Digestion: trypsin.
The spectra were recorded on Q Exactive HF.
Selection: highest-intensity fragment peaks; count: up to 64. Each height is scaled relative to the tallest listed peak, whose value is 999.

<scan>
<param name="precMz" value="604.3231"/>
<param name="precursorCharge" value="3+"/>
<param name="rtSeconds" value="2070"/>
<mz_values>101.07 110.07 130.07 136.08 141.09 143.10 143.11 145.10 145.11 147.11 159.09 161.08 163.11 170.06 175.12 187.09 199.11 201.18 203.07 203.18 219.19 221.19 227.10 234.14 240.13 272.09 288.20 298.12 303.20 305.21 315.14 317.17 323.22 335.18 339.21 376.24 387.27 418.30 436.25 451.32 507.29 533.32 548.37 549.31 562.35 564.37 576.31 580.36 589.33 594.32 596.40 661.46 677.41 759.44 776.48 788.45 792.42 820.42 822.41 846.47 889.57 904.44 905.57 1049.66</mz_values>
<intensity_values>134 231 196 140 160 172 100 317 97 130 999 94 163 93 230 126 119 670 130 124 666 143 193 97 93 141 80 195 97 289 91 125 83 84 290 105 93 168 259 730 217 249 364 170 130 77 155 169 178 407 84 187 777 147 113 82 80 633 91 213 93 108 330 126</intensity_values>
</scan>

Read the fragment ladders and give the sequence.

The precursor sits at m/z 604.3231 with charge 3+, so the neutral mass is 1809.947 Da.

The y-ion series, read from the C-terminus, with a start of 19.018 (water plus a proton):
y1 451.32: +432.30 = K(+304.21)
y2 580.36: +129.04 = E
y3 677.41: +97.05 = P
Going from the last y ion to the whole peptide (MH+): 1133.54 = a gap, not read here

The b series goes from the N-terminus, and its starting value is a proton (1.007):
b1 436.25: +435.24 = M with the terminal +304.21
b2 507.29: +71.04 = A
b3 594.32: +87.03 = S
b5 820.42: +226.10 = possibly E + P

Given the precursor mass, the b ion at 820.42 and the y ion at 677.41 break bonds that are 314.13 apart: possibly Q + W

Reading, N- to C-terminus: [iTRAQ8plex]-MAS(226.10 Da)(314.13 Da)PEK[iTRAQ8plex] (unresolved stretches are given as masses).

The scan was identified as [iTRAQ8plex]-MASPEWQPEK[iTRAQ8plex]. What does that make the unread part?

PE accounts for the 226.10 gap (calc. 226.095).
WQ accounts for the 314.13 gap (calc. 314.138).
The peptide's calculated mass is 1809.954 Da.

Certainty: 0.99
Peaks accounted for: 159.09 = imm. W; 677.41 = y3; 451.32 = y1; 820.42 = b5; 594.32 = b3; 339.21 = y3^2; 305.21 = whole tag; 436.25 = b1; 507.29 = b2; 580.36 = y2; 576.31 = b3-H2O; 101.07 = imm. Q; 562.35 = y2-H2O; 788.45 = y4-NH3; 792.42 = a5